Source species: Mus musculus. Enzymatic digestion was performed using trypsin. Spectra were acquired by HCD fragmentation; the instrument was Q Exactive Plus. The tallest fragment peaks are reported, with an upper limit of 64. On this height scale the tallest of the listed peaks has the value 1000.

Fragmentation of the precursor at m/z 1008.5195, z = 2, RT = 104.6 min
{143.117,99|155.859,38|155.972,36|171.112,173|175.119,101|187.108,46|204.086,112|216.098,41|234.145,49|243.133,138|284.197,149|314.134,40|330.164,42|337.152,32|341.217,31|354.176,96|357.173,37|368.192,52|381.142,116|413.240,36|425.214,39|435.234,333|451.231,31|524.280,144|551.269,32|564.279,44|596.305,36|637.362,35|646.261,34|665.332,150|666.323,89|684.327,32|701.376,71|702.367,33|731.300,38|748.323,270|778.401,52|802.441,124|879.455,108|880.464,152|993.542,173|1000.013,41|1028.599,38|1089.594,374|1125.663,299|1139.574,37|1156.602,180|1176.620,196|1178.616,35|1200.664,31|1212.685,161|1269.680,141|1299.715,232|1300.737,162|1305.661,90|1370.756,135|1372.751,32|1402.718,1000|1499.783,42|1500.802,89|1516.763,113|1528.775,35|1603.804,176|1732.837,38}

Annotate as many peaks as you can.
  1402.718 y(12)
  1089.594 y(9)
  435.234 y(3)
  1176.620 y(10)
  1603.804 y(14)
  171.112 b(2)
  665.332 y(5)
  284.197 b(3)
  243.133 internal-LE
  1516.763 y(13)
  879.455 y(7)
  175.119 y(1)
  143.117 a(2)
  1305.661 y(11)
  778.401 y(6)
  564.279 y(4)
  330.164 internal-LES
  1000.013 precursor-NH3++
  314.134 internal-PES
  1732.837 y(15)
  596.305 b(6)-H2O
  413.240 b(4)

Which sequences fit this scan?
  AVLESNPESPITITEPYR, probability 99%

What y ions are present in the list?
y1, y3, y4, y5, y6, y7, y9, y10, y11, y12, y13, y14 and y15.

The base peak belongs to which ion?
The ion at m/z 1402.718 is y(12), corresponding to the last 12 residues (PESPITITEPYR), charge 1+.

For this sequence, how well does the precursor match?
Against the calculated m/z of 1008.5178, the error is +1.6 ppm.